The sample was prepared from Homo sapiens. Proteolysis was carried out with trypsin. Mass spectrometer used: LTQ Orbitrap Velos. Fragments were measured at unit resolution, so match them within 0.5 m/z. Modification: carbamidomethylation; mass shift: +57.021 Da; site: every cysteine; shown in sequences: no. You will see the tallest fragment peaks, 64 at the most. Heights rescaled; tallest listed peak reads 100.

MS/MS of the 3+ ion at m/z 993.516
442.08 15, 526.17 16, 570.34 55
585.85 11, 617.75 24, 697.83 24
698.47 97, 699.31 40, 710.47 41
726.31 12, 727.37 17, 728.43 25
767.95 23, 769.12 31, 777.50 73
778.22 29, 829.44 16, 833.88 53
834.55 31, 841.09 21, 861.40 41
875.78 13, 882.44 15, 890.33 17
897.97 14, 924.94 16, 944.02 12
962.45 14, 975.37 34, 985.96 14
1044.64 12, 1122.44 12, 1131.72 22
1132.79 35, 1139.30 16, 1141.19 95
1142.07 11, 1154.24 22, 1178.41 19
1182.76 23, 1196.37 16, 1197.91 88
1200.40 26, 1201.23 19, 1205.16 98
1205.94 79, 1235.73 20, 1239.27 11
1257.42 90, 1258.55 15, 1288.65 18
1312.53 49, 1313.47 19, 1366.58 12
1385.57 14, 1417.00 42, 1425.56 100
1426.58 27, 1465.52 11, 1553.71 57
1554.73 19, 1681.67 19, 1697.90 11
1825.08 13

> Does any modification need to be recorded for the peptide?
No, none to report.

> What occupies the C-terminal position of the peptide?
Lysine [K].

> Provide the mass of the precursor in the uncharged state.
The expression (m/z − 1.00728) × 3 evaluates to 2977.526 Da.

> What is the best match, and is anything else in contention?
KEDLVLPEFLQLPAQGPSSEETPPQTK (99%)

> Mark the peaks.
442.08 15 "unknown", 526.17 16 "unknown", 570.34 55 "y5"
585.85 11 "unknown", 617.75 24 "unknown", 697.83 24 "unknown"
698.47 97 "b6", 699.31 40 "b6 isotope", 710.47 41 "unknown"
726.31 12 "unknown", 727.37 17 "unknown", 728.43 25 "unknown"
767.95 23 "unknown", 769.12 31 "unknown", 777.50 73 "y15++"
778.22 29 "b7-NH3", 829.44 16 "unknown", 833.88 53 "y16++"
834.55 31 "unknown", 841.09 21 "unknown", 861.40 41 "b15++"
875.78 13 "unknown", 882.44 15 "unknown", 890.33 17 "b16++"
897.97 14 "y17++", 924.94 16 "unknown", 944.02 12 "unknown"
962.45 14 "unknown", 975.37 34 "unknown", 985.96 14 "unknown"
1044.64 12 "unknown", 1122.44 12 "unknown", 1131.72 22 "unknown"
1132.79 35 "unknown", 1139.30 16 "unknown", 1141.19 95 "y21++"
1142.07 11 "unknown", 1154.24 22 "b21++", 1178.41 19 "unknown"
1182.76 23 "unknown", 1196.37 16 "unknown", 1197.91 88 "y22++"
1200.40 26 "y11", 1201.23 19 "y11 isotope", 1205.16 98 "b22++"
1205.94 79 "unknown", 1235.73 20 "unknown", 1239.27 11 "unknown"
1257.42 90 "y12", 1258.55 15 "y12 isotope", 1288.65 18 "unknown"
1312.53 49 "b11", 1313.47 19 "b11 isotope", 1366.58 12 "b25++"
1385.57 14 "y13", 1417.00 42 "b26++", 1425.56 100 "b12 or y26++"
1426.58 27 "unknown", 1465.52 11 "unknown", 1553.71 57 "y15"
1554.73 19 "y15 isotope", 1681.67 19 "unknown", 1697.90 11 "unknown"
1825.08 13 "unknown"

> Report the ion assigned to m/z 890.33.
The m/z 890.33 peak is b16++, meaning the first 16 residues (KEDLVLPEFLQLPAQG), charge 2+.

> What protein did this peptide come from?
Regulator of G-protein signaling 14 (RGS14, O43566), residues 522 to 548.